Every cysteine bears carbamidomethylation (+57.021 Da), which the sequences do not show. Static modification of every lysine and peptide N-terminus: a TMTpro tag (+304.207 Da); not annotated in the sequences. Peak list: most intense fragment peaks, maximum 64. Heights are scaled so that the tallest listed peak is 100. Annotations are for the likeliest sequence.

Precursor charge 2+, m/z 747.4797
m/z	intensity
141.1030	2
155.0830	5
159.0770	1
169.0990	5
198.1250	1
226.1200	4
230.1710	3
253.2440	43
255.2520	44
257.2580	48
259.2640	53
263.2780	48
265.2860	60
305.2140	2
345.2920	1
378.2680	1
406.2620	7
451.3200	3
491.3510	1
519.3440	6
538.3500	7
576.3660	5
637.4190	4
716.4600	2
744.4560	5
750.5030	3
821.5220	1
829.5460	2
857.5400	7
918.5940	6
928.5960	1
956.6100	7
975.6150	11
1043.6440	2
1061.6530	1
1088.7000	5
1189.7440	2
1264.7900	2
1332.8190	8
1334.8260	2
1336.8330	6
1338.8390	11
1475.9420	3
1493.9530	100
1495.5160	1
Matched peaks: y1 at 451.3200, y2 at 538.3500, y3 at 637.4190, y4 at 750.5030, y6 at 918.5940, y7 at 975.6150, y8 at 1088.7000, b1 at 406.2620, b2 at 519.3440, b3 at 576.3660, b5 at 744.4560, b6 at 857.5400, b7 at 956.6100, b8 at 1043.6440, a1 at 378.2680, a2 at 491.3510, a5 at 716.4600, a6 at 829.5460, precursor at 1493.9530, tag ion at 305.2140
Peptide: TIGPALVSK
Confidence: 0.90
Close rivals: none
Molecular formula: C56[13C]14H122N12[15N]4O18 | Precursor mass error: -1.7 ppm | Share of listed intensity explained: 34% | Bonds covered: 7 of 8 | Measured neutral mass: 1492.945 Da

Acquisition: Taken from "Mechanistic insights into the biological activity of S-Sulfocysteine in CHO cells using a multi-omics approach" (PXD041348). Origin (species): Cricetulus griseus. Recorded for this sample: run type: fraction series; strain: CHO-K1 GS; material: cells; extract: tryptic peptides, high pH reversed-phase fraction; fraction: fraction 4. Protease used: trypsin. Instrument: timsTOF Pro.